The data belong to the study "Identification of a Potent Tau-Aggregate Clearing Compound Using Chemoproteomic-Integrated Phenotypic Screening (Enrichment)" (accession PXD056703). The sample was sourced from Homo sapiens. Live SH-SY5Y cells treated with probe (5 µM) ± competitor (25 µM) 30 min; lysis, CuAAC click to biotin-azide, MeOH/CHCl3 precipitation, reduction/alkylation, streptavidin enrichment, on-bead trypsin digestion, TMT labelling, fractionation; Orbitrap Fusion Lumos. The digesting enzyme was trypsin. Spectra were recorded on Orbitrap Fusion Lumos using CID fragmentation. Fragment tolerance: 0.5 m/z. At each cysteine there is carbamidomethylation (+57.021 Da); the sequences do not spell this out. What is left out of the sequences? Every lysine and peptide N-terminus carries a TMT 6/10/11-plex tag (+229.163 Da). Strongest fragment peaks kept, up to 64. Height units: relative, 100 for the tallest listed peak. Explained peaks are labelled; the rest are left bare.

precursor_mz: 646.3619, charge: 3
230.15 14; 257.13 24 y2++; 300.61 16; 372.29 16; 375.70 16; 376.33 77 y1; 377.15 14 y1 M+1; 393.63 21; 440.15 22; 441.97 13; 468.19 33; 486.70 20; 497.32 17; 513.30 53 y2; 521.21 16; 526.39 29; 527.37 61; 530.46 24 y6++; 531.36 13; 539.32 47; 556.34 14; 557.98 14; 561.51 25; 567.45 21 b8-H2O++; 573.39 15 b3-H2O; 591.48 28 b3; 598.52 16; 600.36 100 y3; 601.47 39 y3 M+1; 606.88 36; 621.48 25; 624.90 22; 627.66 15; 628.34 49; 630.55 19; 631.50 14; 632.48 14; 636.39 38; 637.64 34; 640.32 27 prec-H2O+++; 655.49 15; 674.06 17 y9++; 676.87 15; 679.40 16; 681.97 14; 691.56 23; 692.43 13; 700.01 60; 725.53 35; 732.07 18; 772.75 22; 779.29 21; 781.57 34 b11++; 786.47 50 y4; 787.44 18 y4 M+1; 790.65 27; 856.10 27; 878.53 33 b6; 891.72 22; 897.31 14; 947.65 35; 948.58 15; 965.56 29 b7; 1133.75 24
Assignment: YVVTSVSWWSHK, 0.99
Molecular formula: C87[13C]8H139N19[15N]2O22 | Calculated mass: 1936.0613 Da | Precursor mass error: +1.3 ppm | Share of listed intensity explained: 35% | From protein: Eukaryotic translation initiation factor 3 subunit B (EIF3B, P55884) | Stretches of unproven order: Y1-V3, T4-V6